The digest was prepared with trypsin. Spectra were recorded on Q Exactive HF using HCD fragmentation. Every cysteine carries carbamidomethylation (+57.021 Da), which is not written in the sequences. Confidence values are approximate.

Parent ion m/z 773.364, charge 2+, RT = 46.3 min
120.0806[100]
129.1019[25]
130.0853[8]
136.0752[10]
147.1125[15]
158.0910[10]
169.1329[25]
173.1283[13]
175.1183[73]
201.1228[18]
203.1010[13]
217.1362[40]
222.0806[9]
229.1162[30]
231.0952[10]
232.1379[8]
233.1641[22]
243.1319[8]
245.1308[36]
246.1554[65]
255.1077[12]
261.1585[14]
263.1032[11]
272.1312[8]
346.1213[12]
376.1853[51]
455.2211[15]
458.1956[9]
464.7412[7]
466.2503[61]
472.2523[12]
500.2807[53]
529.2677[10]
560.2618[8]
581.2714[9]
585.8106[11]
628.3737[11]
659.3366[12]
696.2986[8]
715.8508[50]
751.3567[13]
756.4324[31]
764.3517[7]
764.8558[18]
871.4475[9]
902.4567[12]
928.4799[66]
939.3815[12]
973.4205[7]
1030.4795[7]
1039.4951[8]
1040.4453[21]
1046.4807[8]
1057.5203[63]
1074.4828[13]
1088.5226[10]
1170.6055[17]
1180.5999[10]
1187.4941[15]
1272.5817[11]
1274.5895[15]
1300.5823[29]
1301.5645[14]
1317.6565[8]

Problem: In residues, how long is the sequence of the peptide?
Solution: 13 residues long.

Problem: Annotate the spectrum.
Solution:
* 175.1183 = y1
* 246.1554 = y2
* 472.2523 = y4
* 902.4567 = y8
* 1088.5226 = y9
* 1274.5895 = y11
* 715.8508 = y12++
* 272.1312 = b2
* 458.1956 = b4
* 973.4205 = b8
* 1074.4828 = b9
* 1300.5823 = b11
* 158.0910 = y1-NH3
* 455.2211 = y4-NH3
* 255.1077 = b2-NH3
* 1046.4807 = a9
* 1272.5817 = a11
* 764.3517 = precursor-H2O++
* 764.8558 = precursor-NH3++

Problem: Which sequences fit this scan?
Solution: DRGEWESLTPEAR
Estimated probability: 99%

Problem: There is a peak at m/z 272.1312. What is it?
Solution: Ion: b2. m/z: 272.1312. Corresponds to the first 2 residues (DR), charge 1+.

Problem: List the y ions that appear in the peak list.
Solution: y1, y2, y4, y8, y9, y11 and y12.

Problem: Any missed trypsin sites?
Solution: Missed cleavage count: 1; located after R2.

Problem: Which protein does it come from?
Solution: Ubiquitin conjugation factor E4 A (Ube4a, E9Q735), residues 779 to 791.